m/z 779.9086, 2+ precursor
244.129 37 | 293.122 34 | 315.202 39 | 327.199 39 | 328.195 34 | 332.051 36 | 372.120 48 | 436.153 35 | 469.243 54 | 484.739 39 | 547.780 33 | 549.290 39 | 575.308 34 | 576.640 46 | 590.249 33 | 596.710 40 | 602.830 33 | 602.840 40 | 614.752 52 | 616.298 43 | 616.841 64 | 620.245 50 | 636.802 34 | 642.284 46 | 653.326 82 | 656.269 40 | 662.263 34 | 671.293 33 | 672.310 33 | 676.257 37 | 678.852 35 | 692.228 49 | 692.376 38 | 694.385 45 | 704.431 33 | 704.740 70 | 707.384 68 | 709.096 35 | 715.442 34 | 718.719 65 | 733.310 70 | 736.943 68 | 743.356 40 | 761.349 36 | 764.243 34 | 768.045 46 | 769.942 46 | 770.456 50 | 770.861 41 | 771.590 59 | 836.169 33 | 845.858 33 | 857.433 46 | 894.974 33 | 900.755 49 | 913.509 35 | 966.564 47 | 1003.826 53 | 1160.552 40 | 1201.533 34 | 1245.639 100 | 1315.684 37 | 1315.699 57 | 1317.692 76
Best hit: VSKPPAPTQPSPQPQ
Estimated probability: 85%
Lower-ranked matches: n/a
Modifications: none
Bonds covered: 4 of 14
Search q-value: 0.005
Taxon: Mus musculus
Measured neutral mass: 1557.803 Da
Stretches of unproven order: V1-K3, P4-Q9, P10-S11, P12-Q13, P14-Q15
Assignments:
244.129 37 <y2> | 293.122 34 <n/a> | 315.202 39 <b3> | 327.199 39 <n/a> | 328.195 34 <n/a> | 332.051 36 <n/a> | 372.120 48 <n/a> | 436.153 35 <n/a> | 469.243 54 <y4> | 484.739 39 <n/a> | 547.780 33 <n/a> | 549.290 39 <n/a> | 575.308 34 <n/a> | 576.640 46 <n/a> | 590.249 33 <n/a> | 596.710 40 <n/a> | 602.830 33 <n/a> | 602.840 40 <n/a> | 614.752 52 <n/a> | 616.298 43 <n/a> | 616.841 64 <n/a> | 620.245 50 <n/a> | 636.802 34 <n/a> | 642.284 46 <n/a> | 653.326 82 <y6> | 656.269 40 <n/a> | 662.263 34 <n/a> | 671.293 33 <n/a> | 672.310 33 <n/a> | 676.257 37 <n/a> | 678.852 35 <n/a> | 692.228 49 <n/a> | 692.376 38 <n/a> | 694.385 45 <n/a> | 704.431 33 <n/a> | 704.740 70 <n/a> | 707.384 68 <n/a> | 709.096 35 <n/a> | 715.442 34 <n/a> | 718.719 65 <n/a> | 733.310 70 <n/a> | 736.943 68 <n/a> | 743.356 40 <n/a> | 761.349 36 <n/a> | 764.243 34 <n/a> | 768.045 46 <n/a> | 769.942 46 <n/a> | 770.456 50 <n/a> | 770.861 41 <n/a> | 771.590 59 <n/a> | 836.169 33 <n/a> | 845.858 33 <n/a> | 857.433 46 <n/a> | 894.974 33 <n/a> | 900.755 49 <n/a> | 913.509 35 <n/a> | 966.564 47 <n/a> | 1003.826 53 <n/a> | 1160.552 40 <n/a> | 1201.533 34 <n/a> | 1245.639 100 <n/a> | 1315.684 37 <n/a> | 1315.699 57 <b13> | 1317.692 76 <n/a>

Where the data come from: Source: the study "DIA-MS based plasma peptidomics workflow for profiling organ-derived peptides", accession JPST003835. The sample was obtained from Mus musculus. The study builds a DIA-MS peptidomics workflow for mouse plasma, using organ-derived peptides to make empirical spectral libraries. Peptide extracts from plasma and eleven organs were acquired by DDA and DIA, used to build libraries, and then applied to plasma DIA data. The sample: material: liver; extract: endogenous peptide extract. Protease treatment was omitted before the peptides were measured. The instrument in this experiment was timsTOF HT.